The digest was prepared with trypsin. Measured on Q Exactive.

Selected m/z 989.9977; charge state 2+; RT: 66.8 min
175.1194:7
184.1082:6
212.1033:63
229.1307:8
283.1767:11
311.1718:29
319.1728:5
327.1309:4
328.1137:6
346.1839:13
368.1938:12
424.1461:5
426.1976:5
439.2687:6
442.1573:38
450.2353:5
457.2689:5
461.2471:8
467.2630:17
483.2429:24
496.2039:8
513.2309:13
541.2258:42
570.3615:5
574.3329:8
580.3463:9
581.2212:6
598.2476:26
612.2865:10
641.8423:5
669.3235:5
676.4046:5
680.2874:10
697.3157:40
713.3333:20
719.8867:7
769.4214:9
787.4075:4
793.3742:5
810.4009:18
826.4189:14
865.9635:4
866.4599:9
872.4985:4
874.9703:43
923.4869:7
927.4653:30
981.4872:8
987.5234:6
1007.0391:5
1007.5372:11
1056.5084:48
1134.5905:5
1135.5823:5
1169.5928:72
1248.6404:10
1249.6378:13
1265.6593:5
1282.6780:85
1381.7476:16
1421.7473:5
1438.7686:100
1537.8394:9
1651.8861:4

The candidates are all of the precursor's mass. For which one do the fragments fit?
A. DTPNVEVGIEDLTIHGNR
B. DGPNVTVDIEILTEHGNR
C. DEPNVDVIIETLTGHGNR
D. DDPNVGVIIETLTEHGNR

Pick D, DDPNVGVIIETLTEHGNR. Counting the matched b and y ions gives 3 for A, 6 for B, 3 for C and 25 for D.

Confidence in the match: high, 99%
Marked peaks:
| m/z | ion |
|---|---|
| 175.1194 | y1 |
| 184.1082 | internal PN-CO |
| 212.1033 | internal PN |
| 311.1718 | internal PNV |
| 327.1309 | internal DPN |
| 328.1137 | b3 |
| 346.1839 | y3 |
| 368.1938 | internal PNVG |
| 424.1461 | b4-H2O |
| 426.1976 | internal DPNV |
| 442.1573 | b4 |
| 457.2689 | internal IIET |
| 467.2630 | internal PNVGV |
| 483.2429 | y4 |
| 513.2309 | a5 |
| 541.2258 | b5 |
| 580.3463 | internal PNVGVI |
| 581.2212 | b6-NH3 |
| 598.2476 | b6 |
| 612.2865 | y5 |
| 641.8423 | y11^2+ |
| 669.3235 | a7 |
| 680.2874 | b7-NH3 |
| 697.3157 | b7 |
| 713.3333 | y6 |
| 719.8867 | y13^2+ |
| 769.4214 | y14^2+ |
| 793.3742 | b8-NH3 |
| 810.4009 | b8 |
| 826.4189 | y7 |
| 865.9635 | y16-H2O^2+ |
| 866.4599 | y16-NH3^2+ |
| 874.9703 | y16^2+ |
| 923.4869 | b9 |
| 927.4653 | y8 |
| 981.4872 | parent-NH3^2+ |
| 1056.5084 | y9 |
| 1169.5928 | y10 |
| 1248.6404 | b12-H2O |
| 1249.6378 | b12-NH3 |
| 1265.6593 | y11-NH3 |
| 1282.6780 | y11 |
| 1381.7476 | y12 |
| 1421.7473 | y13-NH3 |
| 1438.7686 | y13 |
| 1537.8394 | y14 |
| 1651.8861 | y15 |